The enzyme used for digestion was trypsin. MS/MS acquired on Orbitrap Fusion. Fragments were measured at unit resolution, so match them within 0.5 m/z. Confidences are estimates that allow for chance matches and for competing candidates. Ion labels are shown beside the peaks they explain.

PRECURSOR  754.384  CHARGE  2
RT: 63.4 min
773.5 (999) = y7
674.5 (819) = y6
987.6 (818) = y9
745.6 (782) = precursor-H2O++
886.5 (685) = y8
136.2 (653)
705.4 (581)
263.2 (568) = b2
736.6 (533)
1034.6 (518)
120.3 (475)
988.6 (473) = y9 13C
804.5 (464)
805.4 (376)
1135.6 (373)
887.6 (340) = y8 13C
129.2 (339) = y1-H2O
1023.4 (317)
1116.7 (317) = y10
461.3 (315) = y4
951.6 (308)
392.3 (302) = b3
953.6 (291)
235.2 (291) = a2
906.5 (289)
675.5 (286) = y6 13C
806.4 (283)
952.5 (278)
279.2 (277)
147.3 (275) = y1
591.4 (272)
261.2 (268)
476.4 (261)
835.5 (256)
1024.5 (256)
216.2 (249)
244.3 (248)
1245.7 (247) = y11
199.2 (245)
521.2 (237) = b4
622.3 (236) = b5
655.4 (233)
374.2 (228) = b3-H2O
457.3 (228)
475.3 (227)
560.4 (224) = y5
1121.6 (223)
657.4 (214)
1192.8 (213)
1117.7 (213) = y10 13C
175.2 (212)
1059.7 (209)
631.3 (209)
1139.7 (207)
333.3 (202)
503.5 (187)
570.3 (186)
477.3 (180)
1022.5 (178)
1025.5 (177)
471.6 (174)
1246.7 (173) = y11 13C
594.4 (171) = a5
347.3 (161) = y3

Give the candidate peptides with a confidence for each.
FDEETLVNVNSIK
Confidence in the match: 99%
Competing matches: -

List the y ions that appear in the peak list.
y1, y3, y4, y5, y6, y7, y8, y9, y10 and y11.